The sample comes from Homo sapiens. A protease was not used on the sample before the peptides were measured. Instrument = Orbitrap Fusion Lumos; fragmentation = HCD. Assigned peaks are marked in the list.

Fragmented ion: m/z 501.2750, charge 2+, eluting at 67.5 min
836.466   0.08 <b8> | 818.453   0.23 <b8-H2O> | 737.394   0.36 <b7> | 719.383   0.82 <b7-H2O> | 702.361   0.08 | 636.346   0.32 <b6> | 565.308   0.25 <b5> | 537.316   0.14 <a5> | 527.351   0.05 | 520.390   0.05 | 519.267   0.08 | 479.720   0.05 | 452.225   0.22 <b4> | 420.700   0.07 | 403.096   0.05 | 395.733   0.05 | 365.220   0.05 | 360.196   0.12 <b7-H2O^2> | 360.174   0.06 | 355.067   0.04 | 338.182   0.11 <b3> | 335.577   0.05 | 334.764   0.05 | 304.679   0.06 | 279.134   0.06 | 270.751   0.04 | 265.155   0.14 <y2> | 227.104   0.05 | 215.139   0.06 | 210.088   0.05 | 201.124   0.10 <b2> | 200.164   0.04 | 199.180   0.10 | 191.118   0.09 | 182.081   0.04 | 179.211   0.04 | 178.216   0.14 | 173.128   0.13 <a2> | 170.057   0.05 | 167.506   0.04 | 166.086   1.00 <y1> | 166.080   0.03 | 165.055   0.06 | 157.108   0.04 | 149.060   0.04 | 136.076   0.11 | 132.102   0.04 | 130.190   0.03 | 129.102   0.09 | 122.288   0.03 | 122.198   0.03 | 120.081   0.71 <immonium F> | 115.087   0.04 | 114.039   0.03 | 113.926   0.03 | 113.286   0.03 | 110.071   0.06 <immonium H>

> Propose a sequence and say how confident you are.
SLHNLATVF [firm]

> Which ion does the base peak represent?
The annotation at m/z 166.086 is y1, which stands for the last residue (F), charge 1+.

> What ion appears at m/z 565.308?
The peak at m/z 565.308 belongs to b5, i.e. the first 5 residues (SLHNL), charge 1+.

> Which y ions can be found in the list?
y1 and y2.